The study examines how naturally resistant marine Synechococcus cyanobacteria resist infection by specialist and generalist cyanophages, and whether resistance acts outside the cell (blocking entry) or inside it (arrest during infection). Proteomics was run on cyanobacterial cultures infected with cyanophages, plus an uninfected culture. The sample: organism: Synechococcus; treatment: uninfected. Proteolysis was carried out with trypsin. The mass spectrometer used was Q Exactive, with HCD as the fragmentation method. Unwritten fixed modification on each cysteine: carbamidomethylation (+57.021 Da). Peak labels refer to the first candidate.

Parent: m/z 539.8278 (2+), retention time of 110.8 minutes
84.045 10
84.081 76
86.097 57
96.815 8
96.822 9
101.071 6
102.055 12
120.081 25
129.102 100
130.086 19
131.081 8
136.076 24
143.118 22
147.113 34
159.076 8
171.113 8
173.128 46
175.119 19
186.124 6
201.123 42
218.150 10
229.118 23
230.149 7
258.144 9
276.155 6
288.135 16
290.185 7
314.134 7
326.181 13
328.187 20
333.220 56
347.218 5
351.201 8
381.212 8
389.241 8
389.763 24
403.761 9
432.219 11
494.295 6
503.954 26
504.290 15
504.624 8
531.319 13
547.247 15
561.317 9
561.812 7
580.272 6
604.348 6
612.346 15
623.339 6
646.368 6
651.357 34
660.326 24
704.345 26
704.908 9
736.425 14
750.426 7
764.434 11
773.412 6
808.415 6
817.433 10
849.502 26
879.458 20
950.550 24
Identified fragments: y(1) (147.11), y(2) (218.15), y(3) (381.21), y(4) (494.30), y(5) (623.34), y(6) (736.43), y(7) (849.50), y(8) (950.55), b(2) (230.15), y(1)-H2O (129.10), y(1)-NH3 (130.09), y(2)-NH3 (201.12), precursor-NH3(2+) (531.32), Imm-E-H2O (84.05), Imm-K-NH3 (84.08), Imm-L/I (86.10), Imm-E (102.06), Imm-Y (136.08)
Proposed peptide: KTILEIYAK
Certainty: 99%
Theoretical neutral mass: 1077.6434 Da
Error: -2.2 ppm
Bond coverage: 8 of 8
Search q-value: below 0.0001
Measured neutral mass: 1077.641 Da
Order not shown by the fragments: none